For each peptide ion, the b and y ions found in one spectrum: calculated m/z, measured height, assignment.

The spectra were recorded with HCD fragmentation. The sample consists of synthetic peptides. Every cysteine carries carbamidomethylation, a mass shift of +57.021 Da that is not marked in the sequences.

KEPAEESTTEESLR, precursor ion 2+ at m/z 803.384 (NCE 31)
175.119 5 y1
258.145 9 b2
288.203 1 y2
355.198 1 b3
375.235 6 y3
426.235 3 b4
504.278 7 y4
555.277 4 b5
590.770 1 y10++
633.320 5 y5
674.815 100 y12++
684.320 2 b6
716.328 1 b13++
734.368 10 y6
739.336 3 y13++
771.352 1 b7
835.416 10 y7
872.400 1 b8
922.448 24 y8
1051.490 20 y9
1102.490 1 b10
1180.533 17 y10
1231.532 1 b11
1251.570 12 y11
1348.623 52 y12
1477.665 5 y13

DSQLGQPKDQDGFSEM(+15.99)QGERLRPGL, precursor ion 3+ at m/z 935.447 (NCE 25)
286.176 13 y3
331.125 45 b3
356.235 16 y6++
444.209 31 b4
501.230 19 b5
629.289 22 b6
726.342 13 b7
796.896 73 y14++
918.439 43 y16++
969.464 11 b9
1088.526 100 y19++
1181.066 34 y21++
1237.608 12 y22++

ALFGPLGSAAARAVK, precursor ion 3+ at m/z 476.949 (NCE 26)
147.113 2 y1
185.128 15 b2
246.181 1 y2
308.200 1 y6++
317.218 1 y3
332.197 2 b3
343.719 1 y7++
387.235 2 y8++
389.218 1 b4
415.746 4 y9++
472.288 1 y10++
473.319 1 y4
486.271 1 b5
520.814 25 y11++
544.357 1 y5
549.325 45 y12++
615.394 2 y6
622.859 100 y13++
656.377 1 b7
679.401 2 y14++
686.431 2 y7
773.463 2 y8
814.446 1 b9
830.484 5 y9
943.568 1 y10
1040.621 1 y11

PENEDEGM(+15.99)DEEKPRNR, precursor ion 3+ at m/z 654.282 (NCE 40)
175.119 31 y1
227.103 100 b2
341.146 29 b3
400.230 34 y6++
464.752 78 y7++
542.316 30 y4
624.294 32 y10++
688.815 29 y11++
867.871 48 y14++

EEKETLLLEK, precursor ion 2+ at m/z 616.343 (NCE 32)
147.113 80 y1
259.092 9 b2
276.155 77 y2
387.187 8 b3
389.239 60 y3
487.300 80 y8++
502.324 41 y4
516.230 13 b4
551.821 12 y9++
615.408 26 y5
617.278 5 b5
716.455 81 y6
730.362 12 b6
843.446 16 b7
845.498 100 y7
956.530 11 b8
973.593 41 y8
1085.573 5 b9

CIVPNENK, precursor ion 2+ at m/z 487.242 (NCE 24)
147.113 2 y1
261.156 6 y2
274.122 65 b2
301.151 3 y5++
350.685 1 y6++
373.190 22 b3
390.198 2 y3
504.241 3 y4
601.294 100 y5
700.362 75 y6
713.329 1 b6
813.446 4 y7
827.372 1 b7

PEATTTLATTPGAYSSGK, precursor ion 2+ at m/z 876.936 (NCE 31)
147.113 3 y1
204.134 7 y2
227.103 44 b2
291.166 9 y3
298.140 52 b3
378.198 22 y4
399.187 22 b4
500.235 7 b5
541.262 16 y5
601.283 8 b6
612.299 6 y6
669.320 5 y7
714.367 6 b7
766.373 100 y8
785.404 5 b8
828.410 1 y17++
867.421 29 y9
886.452 2 b9
968.468 38 y10
1039.505 55 y11
1152.589 24 y12
1253.637 17 y13
1354.685 14 y14
1455.733 8 y15
1526.770 6 y16

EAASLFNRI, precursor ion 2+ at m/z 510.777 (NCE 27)
132.102 1 y1
201.087 18 b2
272.124 6 b3
288.203 4 y2
331.703 4 y5++
359.156 3 b4
375.219 3 y6++
402.246 25 y3
410.737 2 y7++
472.240 1 b5
549.314 100 y4
662.398 38 y5
749.430 47 y6
820.468 35 y7
889.453 1 b8
891.505 3 y8